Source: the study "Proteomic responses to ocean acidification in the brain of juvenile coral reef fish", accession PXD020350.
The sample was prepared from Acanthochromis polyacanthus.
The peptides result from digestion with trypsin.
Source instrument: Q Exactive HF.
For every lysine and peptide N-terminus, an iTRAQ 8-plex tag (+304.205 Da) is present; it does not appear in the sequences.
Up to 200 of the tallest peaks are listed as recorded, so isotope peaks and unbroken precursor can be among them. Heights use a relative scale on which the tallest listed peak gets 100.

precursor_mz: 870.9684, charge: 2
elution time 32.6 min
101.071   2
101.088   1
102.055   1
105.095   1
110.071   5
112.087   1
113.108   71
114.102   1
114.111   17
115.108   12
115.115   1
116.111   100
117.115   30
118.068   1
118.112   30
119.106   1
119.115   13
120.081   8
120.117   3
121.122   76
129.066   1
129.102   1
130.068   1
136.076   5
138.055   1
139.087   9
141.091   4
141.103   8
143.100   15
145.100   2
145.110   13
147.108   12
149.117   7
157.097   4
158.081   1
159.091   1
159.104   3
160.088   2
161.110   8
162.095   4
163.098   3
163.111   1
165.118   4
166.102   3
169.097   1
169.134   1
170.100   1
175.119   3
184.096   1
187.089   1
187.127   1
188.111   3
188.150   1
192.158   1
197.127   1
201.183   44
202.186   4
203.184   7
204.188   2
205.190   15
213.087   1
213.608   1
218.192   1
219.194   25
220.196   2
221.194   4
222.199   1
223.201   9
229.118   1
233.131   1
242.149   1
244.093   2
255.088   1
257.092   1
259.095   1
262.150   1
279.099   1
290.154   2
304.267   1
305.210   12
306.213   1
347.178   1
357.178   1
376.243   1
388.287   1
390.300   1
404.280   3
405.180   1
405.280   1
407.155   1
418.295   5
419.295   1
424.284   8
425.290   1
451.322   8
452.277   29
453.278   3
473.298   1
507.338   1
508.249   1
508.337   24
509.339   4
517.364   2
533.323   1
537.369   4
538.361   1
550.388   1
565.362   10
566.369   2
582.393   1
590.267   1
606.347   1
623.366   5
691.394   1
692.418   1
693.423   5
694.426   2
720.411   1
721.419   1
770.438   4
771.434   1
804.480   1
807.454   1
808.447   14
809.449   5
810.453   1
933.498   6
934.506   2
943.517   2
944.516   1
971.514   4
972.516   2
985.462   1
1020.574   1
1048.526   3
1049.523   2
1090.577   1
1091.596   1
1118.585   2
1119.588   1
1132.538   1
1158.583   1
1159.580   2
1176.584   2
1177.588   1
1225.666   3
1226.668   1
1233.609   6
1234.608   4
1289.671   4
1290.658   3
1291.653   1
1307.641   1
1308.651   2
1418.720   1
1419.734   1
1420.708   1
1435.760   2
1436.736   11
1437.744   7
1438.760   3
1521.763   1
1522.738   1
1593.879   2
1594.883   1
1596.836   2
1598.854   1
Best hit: FLQDYFDGK, fairly confident
Chemical formula: C68[13C]14H121N17[15N]2O22
Intensity explained: 62%
Bonds covered: 8 of 8
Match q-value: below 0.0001
Protein: Protein disulfide-isomerase (A0A3Q1H9U4)
Position in protein: 333-341
Neutral mass: 1739.922 Da
Order taken from the database: none
Peak assignments: 116.111 reporter ion, 121.122 reporter ion, 113.108 reporter ion, 118.112 reporter ion, 117.115 reporter ion, 452.277 b1, 508.337 y2, 114.111 reporter ion, 808.447 b4, 119.115 reporter ion, 115.108 reporter ion, 305.210 whole tag, 565.362 b2, 451.322 y1, 424.284 a1, 933.498 y5, 1233.609 b7, 136.076 Y immonium, 693.423 b3, 809.449 b4 iso1, 623.366 y3, 509.339 y2 iso1, 1234.608 b7 iso1, 1289.671 y8, 971.514 b5, 537.369 a2, 770.438 y4, 453.278 b1 iso1, 120.117 reporter ion, 1048.526 y6, 1118.585 b6, 972.516 b5 iso1, 1176.584 y7, 934.506 y5 iso1, 101.071 Q immonium, 943.517 a5, 566.369 b2 iso1, 694.426 b3 iso1, 1049.523 y6 iso1, 115.115 reporter ion, 357.178 internal LQD, 114.102 reporter ion, 425.290 a1 iso1, 119.106 reporter ion, 1177.588 y7 iso1, 1158.583 y7-H2O, 306.213 whole tag iso1, 944.516 a5 iso1, 606.347 y3-NH3, 1119.588 b6 iso1, 810.453 b4 iso2, 407.155 internal QDY